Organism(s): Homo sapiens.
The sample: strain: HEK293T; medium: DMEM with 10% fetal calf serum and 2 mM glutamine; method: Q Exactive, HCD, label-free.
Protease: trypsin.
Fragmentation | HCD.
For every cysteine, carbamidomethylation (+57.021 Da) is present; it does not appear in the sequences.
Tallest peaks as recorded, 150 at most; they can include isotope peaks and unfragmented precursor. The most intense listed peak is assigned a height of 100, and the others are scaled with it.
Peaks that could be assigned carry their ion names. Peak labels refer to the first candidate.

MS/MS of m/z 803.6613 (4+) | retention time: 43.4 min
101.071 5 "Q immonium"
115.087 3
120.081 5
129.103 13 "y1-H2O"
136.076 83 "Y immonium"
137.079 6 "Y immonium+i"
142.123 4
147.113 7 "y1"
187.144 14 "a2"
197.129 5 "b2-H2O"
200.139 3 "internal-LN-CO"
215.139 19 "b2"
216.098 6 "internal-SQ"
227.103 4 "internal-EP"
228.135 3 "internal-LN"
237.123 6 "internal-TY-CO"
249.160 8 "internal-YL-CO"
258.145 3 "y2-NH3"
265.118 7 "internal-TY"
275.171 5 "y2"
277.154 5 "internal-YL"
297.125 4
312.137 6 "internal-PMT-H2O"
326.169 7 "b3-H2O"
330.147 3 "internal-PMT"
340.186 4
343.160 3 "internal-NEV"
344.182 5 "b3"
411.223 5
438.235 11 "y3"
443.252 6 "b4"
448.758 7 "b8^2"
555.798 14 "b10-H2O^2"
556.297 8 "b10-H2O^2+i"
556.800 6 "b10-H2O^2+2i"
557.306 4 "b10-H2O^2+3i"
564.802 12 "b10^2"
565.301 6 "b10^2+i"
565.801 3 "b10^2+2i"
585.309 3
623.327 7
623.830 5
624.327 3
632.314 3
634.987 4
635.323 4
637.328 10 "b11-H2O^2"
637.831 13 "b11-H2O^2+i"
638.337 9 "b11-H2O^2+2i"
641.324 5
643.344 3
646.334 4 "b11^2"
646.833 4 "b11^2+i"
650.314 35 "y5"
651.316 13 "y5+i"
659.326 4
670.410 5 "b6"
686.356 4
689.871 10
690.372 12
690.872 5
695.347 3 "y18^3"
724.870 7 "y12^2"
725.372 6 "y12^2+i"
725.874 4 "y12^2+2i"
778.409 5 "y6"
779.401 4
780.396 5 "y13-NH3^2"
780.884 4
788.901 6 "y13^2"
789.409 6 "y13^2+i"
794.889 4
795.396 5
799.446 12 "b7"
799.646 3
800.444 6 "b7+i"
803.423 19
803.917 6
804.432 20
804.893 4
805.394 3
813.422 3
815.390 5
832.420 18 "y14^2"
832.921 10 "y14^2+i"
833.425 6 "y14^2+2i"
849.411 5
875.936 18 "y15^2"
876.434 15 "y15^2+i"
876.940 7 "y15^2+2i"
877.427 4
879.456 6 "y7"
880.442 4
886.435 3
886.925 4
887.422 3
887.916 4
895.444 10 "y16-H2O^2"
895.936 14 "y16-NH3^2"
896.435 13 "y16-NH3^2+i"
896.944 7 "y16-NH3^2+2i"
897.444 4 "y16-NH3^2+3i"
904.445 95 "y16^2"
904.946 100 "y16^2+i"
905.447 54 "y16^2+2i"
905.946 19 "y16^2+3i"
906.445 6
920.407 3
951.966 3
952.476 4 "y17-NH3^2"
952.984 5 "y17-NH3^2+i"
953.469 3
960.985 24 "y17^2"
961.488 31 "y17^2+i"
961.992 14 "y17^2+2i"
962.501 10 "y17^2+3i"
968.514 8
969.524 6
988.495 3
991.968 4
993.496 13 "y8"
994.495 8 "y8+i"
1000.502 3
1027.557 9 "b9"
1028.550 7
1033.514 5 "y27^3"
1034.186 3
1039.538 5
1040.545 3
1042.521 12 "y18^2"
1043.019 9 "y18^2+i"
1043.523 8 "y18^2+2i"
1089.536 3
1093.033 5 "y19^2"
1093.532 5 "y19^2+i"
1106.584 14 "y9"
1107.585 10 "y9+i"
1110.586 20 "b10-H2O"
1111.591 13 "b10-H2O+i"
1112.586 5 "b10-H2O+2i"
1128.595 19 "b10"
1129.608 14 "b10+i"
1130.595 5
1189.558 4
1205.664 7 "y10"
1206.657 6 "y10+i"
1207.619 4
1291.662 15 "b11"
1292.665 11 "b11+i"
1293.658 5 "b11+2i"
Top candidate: ITEVKVEPMTYLGSSQNEVLNTKPDYQK
Assignment confidence: 0.99
Elemental formula: C141H227N35O48S
Calculated monoisotopic mass: 3210.6118 Da
Protein match: Kinetochore-associated protein DSN1 homolog (DSN1, Q9H410)